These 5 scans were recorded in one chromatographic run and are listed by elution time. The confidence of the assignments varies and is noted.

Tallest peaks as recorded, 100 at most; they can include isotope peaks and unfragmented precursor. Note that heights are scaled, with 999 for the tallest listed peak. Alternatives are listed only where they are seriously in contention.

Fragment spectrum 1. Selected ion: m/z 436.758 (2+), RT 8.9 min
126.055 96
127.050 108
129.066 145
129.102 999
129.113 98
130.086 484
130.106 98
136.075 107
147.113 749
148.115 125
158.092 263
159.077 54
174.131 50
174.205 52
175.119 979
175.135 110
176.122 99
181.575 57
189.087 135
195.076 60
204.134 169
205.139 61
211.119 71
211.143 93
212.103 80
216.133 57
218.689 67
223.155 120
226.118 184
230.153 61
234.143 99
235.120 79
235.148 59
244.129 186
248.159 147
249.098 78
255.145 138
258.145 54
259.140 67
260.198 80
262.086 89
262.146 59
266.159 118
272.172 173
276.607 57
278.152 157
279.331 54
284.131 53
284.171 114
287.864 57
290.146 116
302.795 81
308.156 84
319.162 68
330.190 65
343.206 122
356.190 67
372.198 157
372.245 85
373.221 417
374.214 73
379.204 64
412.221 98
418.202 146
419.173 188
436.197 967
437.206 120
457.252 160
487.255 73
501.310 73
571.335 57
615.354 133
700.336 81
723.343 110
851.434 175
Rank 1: no reliable match

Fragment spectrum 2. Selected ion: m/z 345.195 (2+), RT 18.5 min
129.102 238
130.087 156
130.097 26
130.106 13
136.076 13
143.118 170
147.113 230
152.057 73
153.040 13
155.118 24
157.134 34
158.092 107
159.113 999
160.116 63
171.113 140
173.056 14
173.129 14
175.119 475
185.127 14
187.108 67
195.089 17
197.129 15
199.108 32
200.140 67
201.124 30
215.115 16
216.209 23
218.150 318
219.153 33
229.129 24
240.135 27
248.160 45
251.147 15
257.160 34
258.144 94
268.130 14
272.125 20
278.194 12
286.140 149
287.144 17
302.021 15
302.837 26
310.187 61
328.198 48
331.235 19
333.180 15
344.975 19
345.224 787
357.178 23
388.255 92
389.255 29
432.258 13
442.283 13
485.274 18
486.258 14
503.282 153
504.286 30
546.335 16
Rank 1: SVDGIAK (0.85); or anything else (0.15)
Modified residues: none
Molecular formula: C29H52N8O11
Monoisotopic mass: 688.3756 Da
Protein: 1,4-dihydroxy-2-naphthoyl-CoA synthase (menB, B4EZ40)
Labelled peaks:
mz,ion
129.102,y1-H2O
130.087,y1-NH3
130.106,y1-H2O iso1
143.118,internal-GI-CO
147.113,y1
157.134,internal-IA-CO
159.113,a2
160.116,a2 iso1
171.113,internal-GI
173.056,internal-DG
185.127,internal-IA
187.108,b2
200.140,y2-H2O
201.124,y2-NH3
218.150,y2
219.153,y2 iso1
272.125,internal-VDG
286.140,internal-DGI
287.144,internal-DGI iso1
331.235,y3
357.178,internal-DGIA
388.255,y4
389.255,y4 iso1
485.274,y5-H2O
486.258,y5-NH3
503.282,y5
504.286,y5 iso1

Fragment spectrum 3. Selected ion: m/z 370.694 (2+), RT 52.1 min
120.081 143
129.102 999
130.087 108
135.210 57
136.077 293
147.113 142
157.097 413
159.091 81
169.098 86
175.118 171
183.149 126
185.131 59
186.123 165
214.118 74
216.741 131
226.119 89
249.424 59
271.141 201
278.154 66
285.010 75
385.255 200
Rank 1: VGGGGTHR (0.25); or anything else (0.75)
Labelled peaks:
mz,ion
129.102,a2
157.097,b2
175.118,y1
186.123,a3
214.118,b3
271.141,b4

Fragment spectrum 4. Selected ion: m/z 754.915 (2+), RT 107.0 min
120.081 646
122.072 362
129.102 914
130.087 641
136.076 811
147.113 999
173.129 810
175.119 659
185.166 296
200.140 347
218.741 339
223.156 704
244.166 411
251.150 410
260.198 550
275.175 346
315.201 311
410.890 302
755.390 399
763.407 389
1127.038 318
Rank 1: no peptide assigned

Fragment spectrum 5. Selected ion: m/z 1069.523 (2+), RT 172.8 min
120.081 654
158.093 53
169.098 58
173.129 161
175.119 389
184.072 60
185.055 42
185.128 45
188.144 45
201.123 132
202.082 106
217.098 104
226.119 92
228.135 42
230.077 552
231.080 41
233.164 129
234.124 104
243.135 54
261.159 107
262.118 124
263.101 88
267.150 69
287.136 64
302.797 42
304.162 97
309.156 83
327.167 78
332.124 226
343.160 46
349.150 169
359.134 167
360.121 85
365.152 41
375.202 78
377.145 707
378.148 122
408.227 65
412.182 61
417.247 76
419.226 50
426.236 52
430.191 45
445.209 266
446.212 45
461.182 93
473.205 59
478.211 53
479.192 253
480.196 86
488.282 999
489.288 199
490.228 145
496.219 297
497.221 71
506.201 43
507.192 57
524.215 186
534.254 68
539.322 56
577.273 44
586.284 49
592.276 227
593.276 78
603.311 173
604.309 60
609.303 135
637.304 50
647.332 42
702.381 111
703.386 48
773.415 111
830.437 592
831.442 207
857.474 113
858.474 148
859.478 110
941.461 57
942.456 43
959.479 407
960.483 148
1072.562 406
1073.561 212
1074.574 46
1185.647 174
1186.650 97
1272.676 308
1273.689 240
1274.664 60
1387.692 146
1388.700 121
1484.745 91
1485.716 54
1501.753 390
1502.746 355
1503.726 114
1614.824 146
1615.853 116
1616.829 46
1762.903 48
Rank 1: unassigned

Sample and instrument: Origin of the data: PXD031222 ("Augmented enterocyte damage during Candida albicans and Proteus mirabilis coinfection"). The study covers Candida albicans and Proteus mirabilis HI4320. The sample: strain: HI4320; medium: KBM cell culture medium; treatment: none (unconditioned medium); time: 5 h. Digested with trypsin. The mass spectrometer used for acquisition was Q Exactive HF.